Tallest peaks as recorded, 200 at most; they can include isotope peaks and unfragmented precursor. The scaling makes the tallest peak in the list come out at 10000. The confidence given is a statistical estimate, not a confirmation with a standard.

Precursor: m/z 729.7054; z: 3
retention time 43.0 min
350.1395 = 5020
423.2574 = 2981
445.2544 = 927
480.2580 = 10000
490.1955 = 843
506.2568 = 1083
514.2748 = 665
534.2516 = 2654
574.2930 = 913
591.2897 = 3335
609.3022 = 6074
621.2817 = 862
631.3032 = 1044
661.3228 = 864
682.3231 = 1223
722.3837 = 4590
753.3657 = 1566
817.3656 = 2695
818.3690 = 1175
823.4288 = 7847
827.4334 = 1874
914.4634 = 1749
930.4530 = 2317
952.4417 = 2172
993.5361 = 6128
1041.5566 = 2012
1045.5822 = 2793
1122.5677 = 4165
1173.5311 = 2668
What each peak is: 480.2580 = y5 | 609.3022 = y6 | 722.3837 = y7 | 823.4288 = y8 | 993.5361 = y10 | 1122.5677 = y11 | 827.4334 = y16^2 | 350.1395 = b3 | 534.2516 = b5 | 621.2817 = b6 | 952.4417 = b9 | 591.2897 = y6-18
Possible peptides:
1) YDAAISPSFIEGLTLEGPIGH (0.99)
Modified residues: none; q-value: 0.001; Order taken from the database: Y1-A3, A4-I5, P7-F9, G12-L13, G17-H21

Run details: The sample comes from Arabidopsis thaliana. Conditions of this sample: strain: Col-0; time: 2.5 weeks growth; medium: soil, 16 hour photoperiod. Protease: trypsin. Acquisition instrument: Q Exactive.